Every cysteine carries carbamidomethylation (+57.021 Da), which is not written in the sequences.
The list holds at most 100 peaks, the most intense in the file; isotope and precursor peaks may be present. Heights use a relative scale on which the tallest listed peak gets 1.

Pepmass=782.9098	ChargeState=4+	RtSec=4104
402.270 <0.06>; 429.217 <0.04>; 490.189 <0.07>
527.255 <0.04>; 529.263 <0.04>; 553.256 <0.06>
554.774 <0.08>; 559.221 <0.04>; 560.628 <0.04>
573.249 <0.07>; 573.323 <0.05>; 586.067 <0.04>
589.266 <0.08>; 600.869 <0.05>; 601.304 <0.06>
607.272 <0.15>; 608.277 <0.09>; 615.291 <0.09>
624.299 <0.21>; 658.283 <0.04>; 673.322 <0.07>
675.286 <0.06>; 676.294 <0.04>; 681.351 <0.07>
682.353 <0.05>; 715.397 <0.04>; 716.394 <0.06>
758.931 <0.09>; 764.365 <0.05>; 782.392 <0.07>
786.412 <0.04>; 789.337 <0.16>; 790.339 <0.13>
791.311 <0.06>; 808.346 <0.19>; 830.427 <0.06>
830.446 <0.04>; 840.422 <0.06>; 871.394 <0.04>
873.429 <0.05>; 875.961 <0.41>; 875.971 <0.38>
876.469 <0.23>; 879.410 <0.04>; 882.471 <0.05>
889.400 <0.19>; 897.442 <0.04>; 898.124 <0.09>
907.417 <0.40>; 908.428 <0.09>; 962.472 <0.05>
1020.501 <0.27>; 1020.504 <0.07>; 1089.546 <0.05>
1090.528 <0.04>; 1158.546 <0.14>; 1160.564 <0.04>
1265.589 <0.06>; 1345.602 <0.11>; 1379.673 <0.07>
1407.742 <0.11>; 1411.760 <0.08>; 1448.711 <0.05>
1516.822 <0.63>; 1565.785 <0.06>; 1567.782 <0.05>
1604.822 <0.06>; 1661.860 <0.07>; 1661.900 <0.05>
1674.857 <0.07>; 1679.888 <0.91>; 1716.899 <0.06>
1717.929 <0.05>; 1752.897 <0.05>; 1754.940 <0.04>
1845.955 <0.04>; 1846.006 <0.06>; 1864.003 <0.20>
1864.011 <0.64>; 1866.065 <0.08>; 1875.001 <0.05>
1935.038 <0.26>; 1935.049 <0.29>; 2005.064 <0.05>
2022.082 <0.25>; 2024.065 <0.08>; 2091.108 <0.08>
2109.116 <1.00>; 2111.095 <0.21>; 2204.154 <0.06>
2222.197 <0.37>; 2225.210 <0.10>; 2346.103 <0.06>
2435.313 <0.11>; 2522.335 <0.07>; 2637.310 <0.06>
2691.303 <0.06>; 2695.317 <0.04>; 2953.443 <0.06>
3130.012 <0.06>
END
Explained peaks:
- y20+, 2109.116
- y15+, 1679.888
- y17+, 1864.011
- y14+, 1516.822
- y16++, 875.961
- b9+, 907.417
- y21+, 2222.197
- y18+, 1935.049
- b10+, 1020.501
- y19+, 2022.082
- y16++ isotope, 876.469
- b9-H2O+, 889.400
- b8+, 808.346
- b6+, 607.272
- y23+, 2435.313
- b9+ isotope, 908.428
- b6+ isotope, 608.277
- b6-H2O+, 589.266
- y20-H2O+, 2091.108
- y15-H2O+, 1661.860
- b5-H2O+, 490.189
- y24+, 2522.335
- y17-H2O+, 1846.006
- y4+, 402.270
- b13+, 1265.589
- y21-H2O+, 2204.154
- b8-NH3+, 791.311
- b23-H2O+, 2346.103
- y10++, 573.323
- y19-NH3+, 2005.064
- y13++, 715.397
- y15+++, 560.628
ID: SFGSEVSNVISSALAYSNGLQDHHILAAIK
Chance of being right: 0.90
Other contenders: nothing close
Formula: C138H218N38O45 | Theoretical neutral mass: 3127.5938 Da | Error: +5.2 ppm | Intensity explained: 58% | Bond coverage: 14 of 29 | Stretches of unproven order: S1-V6, N18-L20, Q21-L26, A27-K30

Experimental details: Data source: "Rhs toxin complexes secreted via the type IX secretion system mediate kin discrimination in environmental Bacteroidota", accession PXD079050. Organism: Chryseobacterium nematophagum. Proteolysis was carried out with trypsin. Run on timsTOF HT.